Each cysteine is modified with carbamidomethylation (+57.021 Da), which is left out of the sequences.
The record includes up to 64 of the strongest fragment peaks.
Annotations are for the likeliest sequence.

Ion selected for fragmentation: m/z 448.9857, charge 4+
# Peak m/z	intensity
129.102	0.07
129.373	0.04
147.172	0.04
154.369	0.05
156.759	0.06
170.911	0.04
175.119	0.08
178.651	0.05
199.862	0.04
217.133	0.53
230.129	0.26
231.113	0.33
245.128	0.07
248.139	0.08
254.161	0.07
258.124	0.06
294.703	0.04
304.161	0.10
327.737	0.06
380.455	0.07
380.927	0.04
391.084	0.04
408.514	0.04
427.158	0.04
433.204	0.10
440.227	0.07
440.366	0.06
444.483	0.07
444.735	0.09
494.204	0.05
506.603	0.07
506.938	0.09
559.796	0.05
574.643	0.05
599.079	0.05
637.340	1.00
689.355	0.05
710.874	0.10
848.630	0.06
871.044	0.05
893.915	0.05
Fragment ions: 175.119 y1 +R, 304.161 y2 +E, 433.204 y3 +E, 689.355 y5 +QK, 637.340 y10 2+, 710.874 y11 2+ +F, 506.603 y12 3+ +P, 258.124 b2-H2O, 248.139 a2, 444.483 p-H2O 4+, 217.133 internal FP-CO, 245.128 internal FP, 254.161 internal PR, 444.735 p-H2O 4+ isotope, 506.938 y12 3+ isotope
Assignment: QFPFPRPPHQKEER
Match confidence: 0.99
Error: -1.8 ppm; Explained intensity: 59%; Bonds covered: 7 of 13; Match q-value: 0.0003; Order not shown by the fragments: Q1-F2, P5-H9, Q10-K11

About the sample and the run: The sample was prepared from Glycine max. The enzyme used for digestion was trypsin. Acquisition: HCD on Q Exactive.